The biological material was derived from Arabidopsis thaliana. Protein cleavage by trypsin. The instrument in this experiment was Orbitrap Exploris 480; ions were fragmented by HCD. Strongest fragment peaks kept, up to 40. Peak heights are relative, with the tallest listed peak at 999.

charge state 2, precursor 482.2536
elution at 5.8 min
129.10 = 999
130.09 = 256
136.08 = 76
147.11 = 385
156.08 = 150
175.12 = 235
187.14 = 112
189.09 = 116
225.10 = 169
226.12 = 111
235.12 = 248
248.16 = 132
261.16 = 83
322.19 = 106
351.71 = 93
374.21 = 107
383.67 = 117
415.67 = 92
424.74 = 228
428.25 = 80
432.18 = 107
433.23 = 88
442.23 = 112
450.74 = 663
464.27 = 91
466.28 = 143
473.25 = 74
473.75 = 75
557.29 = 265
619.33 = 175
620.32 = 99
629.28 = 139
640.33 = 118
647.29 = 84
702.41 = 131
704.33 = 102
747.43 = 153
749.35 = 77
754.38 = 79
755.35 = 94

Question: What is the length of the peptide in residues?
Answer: 8 amino acid residues.

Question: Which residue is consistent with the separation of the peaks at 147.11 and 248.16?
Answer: Taking the difference yields 101.05, in agreement with threonine (T), residue mass 101.05.

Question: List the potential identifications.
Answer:
1. DTKEELTK: 0.99

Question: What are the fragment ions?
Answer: 147.11 -> y1 | 248.16 -> y2 | 619.33 -> y5 | 747.43 -> y6 | 374.21 -> y6^2 | 424.74 -> y7^2 | 129.10 -> y1-H2O | 130.09 -> y1-NH3 | 189.09 -> a2 | 473.25 -> parent-H2O^2 | 473.75 -> parent-H2O^2 iso1